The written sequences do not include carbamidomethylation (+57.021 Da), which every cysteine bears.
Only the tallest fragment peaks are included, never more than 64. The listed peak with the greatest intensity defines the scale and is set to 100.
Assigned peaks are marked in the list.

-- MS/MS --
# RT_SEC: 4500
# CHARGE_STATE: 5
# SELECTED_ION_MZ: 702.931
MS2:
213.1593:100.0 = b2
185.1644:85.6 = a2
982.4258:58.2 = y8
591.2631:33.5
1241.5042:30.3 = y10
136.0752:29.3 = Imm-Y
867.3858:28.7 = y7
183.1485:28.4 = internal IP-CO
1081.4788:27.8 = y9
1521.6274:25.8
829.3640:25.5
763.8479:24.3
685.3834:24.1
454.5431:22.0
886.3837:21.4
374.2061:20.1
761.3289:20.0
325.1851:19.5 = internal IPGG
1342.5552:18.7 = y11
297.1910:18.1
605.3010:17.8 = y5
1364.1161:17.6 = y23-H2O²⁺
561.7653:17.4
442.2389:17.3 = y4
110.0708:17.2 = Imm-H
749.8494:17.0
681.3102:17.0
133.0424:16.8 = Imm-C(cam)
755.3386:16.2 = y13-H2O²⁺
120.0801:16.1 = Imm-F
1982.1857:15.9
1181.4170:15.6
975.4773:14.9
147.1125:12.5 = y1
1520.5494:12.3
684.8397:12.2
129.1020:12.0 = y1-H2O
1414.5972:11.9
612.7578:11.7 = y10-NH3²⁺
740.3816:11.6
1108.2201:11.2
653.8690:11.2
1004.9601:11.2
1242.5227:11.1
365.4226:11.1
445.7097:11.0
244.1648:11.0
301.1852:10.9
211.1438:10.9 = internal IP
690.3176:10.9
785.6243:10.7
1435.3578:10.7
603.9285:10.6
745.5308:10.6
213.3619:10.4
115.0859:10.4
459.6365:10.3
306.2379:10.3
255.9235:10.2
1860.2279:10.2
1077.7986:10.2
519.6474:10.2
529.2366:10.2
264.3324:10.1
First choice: LVIPGGIDTSTHFHQTFMNATCVDDFYHGTK at M+1
Confidence: probable, 90%
Modifications: only the fixed ones | Formula: C156H229N41O48S2 | Intensity explained: 49% | Backbone bonds with an ion: 9 of 30 | Stretches of unproven order: L1-V2, I3-A20, D25-F26, H28-T30

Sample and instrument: In terms of species, the sample is from Homo sapiens. Sample conditions: clinical group: histologically normal; time: adult; material: spinal cord; extract: basic reversed-phase peptide fractionation; method: basic reversed-phase fractionation, LTQ Orbitrap Elite; fraction: 05. The sample was digested using trypsin. The technique used to fragment the peptides was HCD.